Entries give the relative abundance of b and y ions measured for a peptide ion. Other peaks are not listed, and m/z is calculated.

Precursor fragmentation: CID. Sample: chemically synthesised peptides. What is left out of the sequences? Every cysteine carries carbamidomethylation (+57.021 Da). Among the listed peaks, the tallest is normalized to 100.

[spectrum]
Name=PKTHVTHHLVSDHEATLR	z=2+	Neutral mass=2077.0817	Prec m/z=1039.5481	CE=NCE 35
mass/charge;Height (%);Annotation
389.251;1;y(3)
460.288;14;y(4)
563.330;9;b(5)
575.828;1;b(10)++
589.330;2;y(5)
664.378;5;b(6)
726.389;100;y(6)
758.387;2;y(13)++
801.437;21;b(7)
807.921;3;y(14)++
809.908;2;b(14)++
841.416;6;y(7)
845.426;2;b(15)++
876.450;22;y(15)++
895.950;3;b(16)++
926.974;26;y(16)++
928.448;27;y(8)
938.495;13;b(8)
952.492;15;b(17)++
991.022;6;y(17)++
1027.517;12;y(9)
1051.580;9;b(9)
1140.601;28;y(10)
1150.648;22;b(10)
1237.680;2;b(11)
1277.660;46;y(11)
1352.707;72;b(12)
1414.719;24;y(12)
1489.766;2;b(13)
1515.766;36;y(13)
1614.835;8;y(14)
1618.808;11;b(14)
1689.846;1;b(15)
1903.977;8;b(17)

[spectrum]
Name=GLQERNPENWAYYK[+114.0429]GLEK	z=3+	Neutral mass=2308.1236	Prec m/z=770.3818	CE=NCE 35
mass/charge;Height (%);Annotation
276.155;5;y(2)
299.171;3;b(3)
389.239;7;y(3)
398.209;3;b(7)++
426.235;6;y(6)++
428.214;5;b(4)
446.261;29;y(4)
462.730;7;b(8)++
507.766;18;y(7)++
519.752;12;b(9)++
543.285;9;y(8)++
584.315;12;b(5)
612.791;34;b(10)++
636.325;18;y(9)++
648.310;41;b(11)++
688.399;42;y(5)
693.346;19;y(10)++
698.358;23;b(6)
729.842;34;b(12)++
795.411;2;b(7)
806.394;16;y(12)++
811.373;8;b(13)++
851.462;70;y(6)
863.415;5;y(13)++
924.453;31;b(8)
932.442;24;b(14)++
941.466;14;y(14)++
960.953;8;b(15)++
1005.987;6;y(15)++
1014.525;100;y(7)
1017.495;20;b(16)++
1038.496;27;b(9)
1070.016;5;y(16)++
1082.016;28;b(17)++
1085.563;49;y(8)
1126.558;2;y(17)++
1224.576;7;b(10)
1271.642;11;y(9)
1295.613;14;b(11)
1385.685;8;y(10)
1458.676;7;b(12)
1621.739;2;b(13)

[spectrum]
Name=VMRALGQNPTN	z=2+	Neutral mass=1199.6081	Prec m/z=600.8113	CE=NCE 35
mass/charge;Height (%);Annotation
231.116;2;b(2)
234.108;4;y(2)
331.161;44;y(3)
387.217;9;b(3)
435.734;3;b(8)++
445.204;37;y(4)
458.254;9;b(4)
484.261;9;b(9)++
485.757;4;y(9)++
534.785;67;b(10)++
551.277;6;y(10)++
571.338;40;b(5)
573.263;6;y(5)
628.360;7;b(6)
630.284;22;y(6)
743.368;8;y(7)
756.419;58;b(7)
814.405;9;y(8)
870.461;100;b(8)
970.506;7;y(9)
1068.562;9;b(10)

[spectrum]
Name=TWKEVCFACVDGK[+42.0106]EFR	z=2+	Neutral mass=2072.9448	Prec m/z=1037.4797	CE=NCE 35
mass/charge;Height (%);Annotation
322.187;6;y(2)
416.229;3;b(3)
451.230;7;y(3)
526.745;6;y(8)++
545.272;18;b(4)
621.336;3;y(4)
635.798;1;y(10)++
644.340;17;b(5)
678.357;94;y(5)
793.384;34;y(6)
804.371;11;b(6)
892.452;20;y(7)
893.916;90;y(14)++
951.439;13;b(7)
986.956;6;y(15)++
1022.476;19;b(8)
1052.483;49;y(8)
1123.520;52;y(9)
1182.507;9;b(9)
1270.589;45;y(10)
1281.575;15;b(10)
1396.602;65;b(11)
1430.619;100;y(11)
1453.624;2;b(12)
1529.688;49;y(12)
1623.729;8;b(13)
1658.730;37;y(13)
1752.772;8;b(14)
1786.825;3;y(14)
1899.840;5;b(15)

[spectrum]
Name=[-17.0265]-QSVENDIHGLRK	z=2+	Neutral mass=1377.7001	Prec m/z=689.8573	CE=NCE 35
mass/charge;Height (%);Annotation
298.140;8;b(3)
303.214;11;y(2)
362.235;8;y(6)++
416.298;6;y(3)
419.748;1;y(7)++
427.182;11;b(4)
473.319;78;y(4)
476.770;42;y(8)++
482.212;18;b(9)++
541.225;19;b(5)
590.825;10;y(10)++
610.378;100;y(5)
616.805;68;b(11)++
656.252;77;b(6)
723.462;89;y(6)
769.336;7;b(7)
838.489;23;y(7)
906.395;53;b(8)
952.532;15;y(8)
963.417;12;b(9)
1076.501;18;b(10)
1081.575;4;y(9)
1232.602;6;b(11)

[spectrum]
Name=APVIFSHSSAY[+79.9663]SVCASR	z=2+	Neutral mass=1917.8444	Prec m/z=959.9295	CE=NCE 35
mass/charge;Height (%);Annotation
333.188;5;y(3)
381.250;8;b(4)
463.740;3;b(9)++
493.219;21;y(4)
497.197;2;y(8)++
499.259;3;b(10)++
528.318;12;b(5)
540.713;1;y(9)++
584.229;3;y(10)++
592.287;11;y(5)
615.350;4;b(6)
620.774;3;b(11)++
652.758;12;y(11)++
664.290;5;b(12)++
679.319;27;y(6)
696.274;17;y(12)++
752.409;27;b(7)
769.808;30;y(13)++
793.839;6;b(14)++
826.350;100;y(14)++
829.358;18;b(15)++
839.441;29;b(8)
872.874;10;b(16)++
875.885;39;y(15)++
922.349;27;y(7)
924.411;18;y(16)++
926.473;24;b(9)
993.386;22;y(8)
997.510;7;b(10)
1080.418;57;y(9)
1167.450;98;y(10)
1240.540;20;b(11)
1304.509;49;y(11)
1327.572;4;b(12)
1391.541;68;y(12)
1426.640;11;b(13)
1538.609;31;y(13)
1586.671;11;b(14)
1651.693;5;y(14)
1657.708;8;b(15)
1744.740;2;b(16)
1750.762;3;y(15)

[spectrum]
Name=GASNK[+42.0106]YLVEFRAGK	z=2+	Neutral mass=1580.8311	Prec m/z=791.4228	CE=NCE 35
mass/charge;Height (%);Annotation
275.171;2;y(3)
431.272;9;y(4)
460.272;2;y(8)++
500.246;5;b(5)
578.341;18;y(5)
626.856;100;y(10)++
663.310;4;b(6)
683.878;8;y(11)++
689.859;6;b(12)++
707.383;33;y(6)
718.370;8;b(13)++
727.394;21;y(12)++
762.912;20;y(13)++
776.394;7;b(7)
806.452;24;y(7)
875.462;5;b(8)
919.536;27;y(8)
1004.505;4;b(9)
1082.599;28;y(9)
1151.573;3;b(10)
1252.705;4;y(10)
1307.674;7;b(11)
1366.748;1;y(11)
1378.711;1;b(12)
1435.733;15;b(13)
1453.780;1;y(12)

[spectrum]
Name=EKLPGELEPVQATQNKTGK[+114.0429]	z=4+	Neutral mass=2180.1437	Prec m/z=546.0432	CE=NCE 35
mass/charge;Height (%);Annotation
261.156;1;y(1)
318.177;5;y(2)
363.860;2;y(9)+++
371.229;1;b(3)
384.219;2;b(7)++
395.214;1;y(6)++
396.883;2;y(10)+++
419.225;2;y(3)
429.233;81;y(11)+++
445.738;4;y(7)++
448.740;10;b(8)++
472.248;5;y(12)+++
481.257;10;y(8)++
509.942;4;y(13)+++
594.820;2;y(10)++
604.315;11;y(16)+++
610.830;2;b(11)++
621.999;1;b(17)+++
642.009;3;y(17)+++
643.347;100;y(11)++
646.348;2;b(12)++
654.346;2;b(6)
661.363;3;y(5)
684.708;2;y(18)+++
707.868;19;y(12)++
764.410;9;y(13)++
767.430;1;b(7)
896.472;5;b(8)

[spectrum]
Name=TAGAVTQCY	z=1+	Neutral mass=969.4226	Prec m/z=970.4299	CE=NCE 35
mass/charge;Height (%);Annotation
301.151;2;b(4)
342.112;67;y(2)
400.219;21;b(5)
470.170;49;y(3)
501.267;21;b(6)
571.218;100;y(4)
629.325;86;b(7)
670.286;29;y(5)
741.324;8;y(6)
789.356;92;b(8)
798.345;79;y(7)
869.382;6;y(8)

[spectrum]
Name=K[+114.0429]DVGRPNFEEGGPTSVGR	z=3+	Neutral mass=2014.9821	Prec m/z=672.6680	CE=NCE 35
mass/charge;Height (%);Annotation
209.624;1;y(4)++
232.140;3;y(2)
257.635;1;b(4)++
260.148;1;y(5)++
308.674;11;y(6)++
331.209;5;y(3)
335.685;2;b(5)++
337.185;1;y(7)++
358.172;14;b(2)
365.696;2;y(8)++
384.212;2;b(6)++
418.241;12;y(4)
430.217;2;y(9)++
441.233;4;b(7)++
457.241;15;b(3)
494.738;3;y(10)++
514.262;5;b(4)
514.767;15;b(8)++
519.289;8;y(5)
568.273;5;y(11)++
579.289;43;b(9)++
616.341;60;y(6)
625.294;5;y(12)++
643.810;72;b(10)++
700.831;47;b(12)++
730.384;61;y(8)
749.358;3;b(13)++
751.871;5;y(14)++
767.416;2;b(6)
780.382;42;y(15)++
799.882;5;b(14)++
829.916;100;y(16)++
843.398;5;b(15)++
859.427;38;y(9)
881.459;7;b(7)
887.429;35;y(17)++
892.932;9;b(16)++
921.442;4;b(17)++
988.469;11;y(10)
1028.527;4;b(8)
1135.538;2;y(11)
1157.570;6;b(9)
1286.612;2;b(10)
1343.634;1;b(11)
1400.655;4;b(12)